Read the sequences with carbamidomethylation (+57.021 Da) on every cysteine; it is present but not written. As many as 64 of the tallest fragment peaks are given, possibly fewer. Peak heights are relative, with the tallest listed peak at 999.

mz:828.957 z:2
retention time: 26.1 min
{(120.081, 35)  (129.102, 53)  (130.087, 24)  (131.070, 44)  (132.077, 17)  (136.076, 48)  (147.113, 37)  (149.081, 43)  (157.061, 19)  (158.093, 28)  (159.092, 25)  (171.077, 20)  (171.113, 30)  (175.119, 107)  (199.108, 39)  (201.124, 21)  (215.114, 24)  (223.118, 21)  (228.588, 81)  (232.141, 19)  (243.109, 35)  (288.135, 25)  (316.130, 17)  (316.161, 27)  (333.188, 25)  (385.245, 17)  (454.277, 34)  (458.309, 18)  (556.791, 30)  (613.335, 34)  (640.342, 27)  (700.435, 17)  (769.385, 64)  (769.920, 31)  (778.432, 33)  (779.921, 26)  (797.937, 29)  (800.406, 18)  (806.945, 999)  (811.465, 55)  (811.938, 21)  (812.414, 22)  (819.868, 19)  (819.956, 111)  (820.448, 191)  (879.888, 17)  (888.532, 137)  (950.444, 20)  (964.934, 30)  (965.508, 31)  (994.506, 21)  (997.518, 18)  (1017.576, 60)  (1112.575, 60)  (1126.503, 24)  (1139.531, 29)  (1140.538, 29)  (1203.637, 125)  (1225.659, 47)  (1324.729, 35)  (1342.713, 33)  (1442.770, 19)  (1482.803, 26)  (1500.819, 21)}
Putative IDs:
- TPVRGEEPVFIVTGR (confidence 99%)
Modified residues: none; Chemical formula: C74H121N21O22; Calculated monoisotopic mass: 1655.8995 Da; Share of listed intensity explained: 43%; Cleavages seen: 11 of 14; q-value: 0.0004; Species: Homo sapiens
Annotation: {"175.119": "y1", "232.141": "y2", "333.188": "y3", "888.532": "y8", "1017.576": "y9", "1203.637": "y11", "778.432": "y14++", "199.108": "b2", "454.277": "b4", "640.342": "b6", "769.385": "b7", "965.508": "b9", "1112.575": "b10", "556.791": "b10++", "1225.659": "b11", "613.335": "b11++", "1324.729": "b12", "1482.803": "b14", "158.093": "y1-NH3", "215.114": "y2-NH3", "316.161": "y3-NH3", "1342.713": "y12-NH3", "769.920": "y14-NH3++", "171.113": "a2", "819.956": "precursor-H2O++", "820.448": "precursor-NH3++", "201.124": "internal-VT", "120.081": "immonium F"}

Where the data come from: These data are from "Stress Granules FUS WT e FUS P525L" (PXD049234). This sample is of Homo sapiens origin. The study characterises the protein content of stress granules in a neural human cell model carrying wild-type FUS or the ALS-linked FUS P525L mutant. Stress granules induced by arsenite were immunoprecipitated through GFP-tagged G3BP1, with beads-only controls, in triplicate. Conditions of this sample: material: stress granule immunoprecipitate; genotype: FUS P525L; treatment: anti-GFP pull-down (GFP-G3BP1); stress: sodium arsenite 0.5 mM. Peptides were produced with trypsin as the protease. Instrument = Orbitrap Exploris 480; fragmentation = HCD.